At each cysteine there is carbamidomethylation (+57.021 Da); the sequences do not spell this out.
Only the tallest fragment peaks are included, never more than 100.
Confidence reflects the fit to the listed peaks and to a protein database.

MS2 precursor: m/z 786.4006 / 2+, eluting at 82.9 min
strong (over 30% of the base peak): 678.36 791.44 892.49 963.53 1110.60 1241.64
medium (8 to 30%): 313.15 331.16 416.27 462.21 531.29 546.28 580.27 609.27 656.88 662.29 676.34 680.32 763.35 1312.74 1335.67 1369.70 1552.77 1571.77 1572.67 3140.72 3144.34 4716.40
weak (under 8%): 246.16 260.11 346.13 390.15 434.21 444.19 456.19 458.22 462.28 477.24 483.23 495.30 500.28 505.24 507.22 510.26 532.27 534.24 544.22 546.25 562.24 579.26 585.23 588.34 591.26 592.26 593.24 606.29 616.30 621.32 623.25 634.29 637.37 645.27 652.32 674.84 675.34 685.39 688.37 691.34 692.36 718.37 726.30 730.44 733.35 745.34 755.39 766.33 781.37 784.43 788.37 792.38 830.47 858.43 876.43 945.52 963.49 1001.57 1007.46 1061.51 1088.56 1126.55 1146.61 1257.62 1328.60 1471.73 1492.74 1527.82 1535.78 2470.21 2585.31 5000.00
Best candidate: TTQMFATLFDGIAR (0.99)
Modified residues: none
Molecular formula: C70H110N18O21S
Error: +3.4 ppm
Cleavages seen: 10 of 13
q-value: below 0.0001
Neutral mass: 1570.787 Da
Residues the ladder does not order: G11-I12, A13-R14
Annotated peaks:
246.16: y2
260.11: internal QM
313.15: b3-H2O
331.16: b3
416.27: y4
434.21: a4
444.19: b4-H2O
462.21: b4
477.24: internal TLFD
531.29: y5
591.26: b5-H2O
609.27: b5
621.32: y11++
652.32: a6
662.29: b6-H2O
676.34: y12-H2O++
678.36: y6
680.32: b6
763.35: b7-H2O
781.37: b7
791.44: y7
876.43: b8-H2O
892.49: y8
945.52: y9-H2O
963.53: y9
1110.60: y10
1241.64: y11
1369.70: y12

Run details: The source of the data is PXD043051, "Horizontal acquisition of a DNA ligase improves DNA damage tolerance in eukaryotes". The sample is from Adineta vaga. Sample conditions: material: whole animal soluble protein extract. The sample was digested using trypsin. MS/MS acquired on timsTOF Pro.